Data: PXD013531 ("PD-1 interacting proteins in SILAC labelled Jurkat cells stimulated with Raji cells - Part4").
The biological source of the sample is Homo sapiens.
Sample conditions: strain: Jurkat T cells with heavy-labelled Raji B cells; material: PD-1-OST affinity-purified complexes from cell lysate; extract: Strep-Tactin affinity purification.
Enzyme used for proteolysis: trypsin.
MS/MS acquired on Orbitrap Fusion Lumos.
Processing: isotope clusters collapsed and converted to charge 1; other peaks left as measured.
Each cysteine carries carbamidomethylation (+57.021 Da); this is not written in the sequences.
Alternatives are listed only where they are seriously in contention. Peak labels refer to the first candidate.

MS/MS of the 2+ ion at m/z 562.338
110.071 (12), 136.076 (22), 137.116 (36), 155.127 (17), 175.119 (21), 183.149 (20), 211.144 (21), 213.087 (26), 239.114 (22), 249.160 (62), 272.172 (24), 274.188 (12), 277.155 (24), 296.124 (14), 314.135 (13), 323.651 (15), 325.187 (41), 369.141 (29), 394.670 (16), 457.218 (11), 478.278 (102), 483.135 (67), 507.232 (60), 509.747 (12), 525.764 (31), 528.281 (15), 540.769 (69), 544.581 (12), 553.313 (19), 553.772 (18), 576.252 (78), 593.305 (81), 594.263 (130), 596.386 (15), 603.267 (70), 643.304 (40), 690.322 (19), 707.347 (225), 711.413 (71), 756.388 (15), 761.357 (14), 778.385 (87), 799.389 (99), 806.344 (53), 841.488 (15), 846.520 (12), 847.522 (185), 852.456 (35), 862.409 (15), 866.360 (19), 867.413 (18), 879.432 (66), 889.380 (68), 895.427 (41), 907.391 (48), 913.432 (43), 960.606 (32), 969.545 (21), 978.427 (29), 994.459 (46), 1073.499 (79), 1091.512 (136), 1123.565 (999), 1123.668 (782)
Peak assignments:
m/z 155.13: y1
m/z 249.16: y4^2+
m/z 596.39: y5
m/z 711.41: y6
m/z 847.52: y7
m/z 960.61: y8
m/z 277.16: b2
m/z 841.49: b7
m/z 969.55: b8
m/z 137.12: y1-H2O
m/z 1123.67: precursor
m/z 136.08: imm. Y
Proposed sequence: YLK[+8.0142]DVTLQK[+8.0142] (90%)
Mods: a heavy SILAC label on K3 and a heavy SILAC label on K9; Formula: C39[13C]12H86N8[15N]4O15; Matched intensity: 28%; Bonds covered: 7 of 8; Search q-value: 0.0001; Protein's organism: Homo sapiens; Observed mass: 1122.661 Da